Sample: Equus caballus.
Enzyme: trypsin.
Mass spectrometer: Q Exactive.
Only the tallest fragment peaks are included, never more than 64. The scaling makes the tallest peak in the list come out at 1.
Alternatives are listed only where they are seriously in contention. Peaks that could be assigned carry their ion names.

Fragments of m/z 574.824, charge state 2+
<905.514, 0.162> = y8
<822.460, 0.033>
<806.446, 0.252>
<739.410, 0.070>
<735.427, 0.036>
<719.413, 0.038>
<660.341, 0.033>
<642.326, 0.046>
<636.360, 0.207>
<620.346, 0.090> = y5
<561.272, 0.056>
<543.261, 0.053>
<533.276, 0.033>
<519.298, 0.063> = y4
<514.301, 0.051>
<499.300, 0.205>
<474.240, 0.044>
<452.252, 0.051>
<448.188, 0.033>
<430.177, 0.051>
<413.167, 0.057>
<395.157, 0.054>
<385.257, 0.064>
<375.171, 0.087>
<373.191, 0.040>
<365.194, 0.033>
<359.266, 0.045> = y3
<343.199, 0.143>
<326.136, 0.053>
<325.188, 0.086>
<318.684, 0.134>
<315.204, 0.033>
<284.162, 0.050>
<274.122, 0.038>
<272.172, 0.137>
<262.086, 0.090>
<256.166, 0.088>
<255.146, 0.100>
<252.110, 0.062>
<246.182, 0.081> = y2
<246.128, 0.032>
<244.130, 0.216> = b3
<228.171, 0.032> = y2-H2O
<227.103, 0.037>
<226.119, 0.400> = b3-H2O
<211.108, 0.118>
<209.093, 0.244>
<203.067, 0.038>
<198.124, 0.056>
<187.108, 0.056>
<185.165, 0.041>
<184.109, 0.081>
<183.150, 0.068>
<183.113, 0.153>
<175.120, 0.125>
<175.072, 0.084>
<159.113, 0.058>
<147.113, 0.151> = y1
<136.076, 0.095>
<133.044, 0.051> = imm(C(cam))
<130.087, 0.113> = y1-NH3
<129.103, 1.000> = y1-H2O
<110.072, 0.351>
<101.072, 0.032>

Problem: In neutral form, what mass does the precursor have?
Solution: Subtract 1.00728 from the m/z and multiply the result by 2: 1147.633 Da.

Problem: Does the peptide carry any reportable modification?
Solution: Yes. Mods: carbamidomethylation on C8.

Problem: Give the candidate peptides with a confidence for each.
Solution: SGVALTTC[+57.0215]LVK (99%)

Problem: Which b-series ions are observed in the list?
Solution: b3.

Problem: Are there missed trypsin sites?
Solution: Zero.

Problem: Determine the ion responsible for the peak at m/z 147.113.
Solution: The ion y1 gives the peak at m/z 147.113; it corresponds to the last residue (K), charge 1+.

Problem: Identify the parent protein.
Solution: Carboxylic ester hydrolase (LOC106782960, A0A9L0RRU9), residues 247 to 257.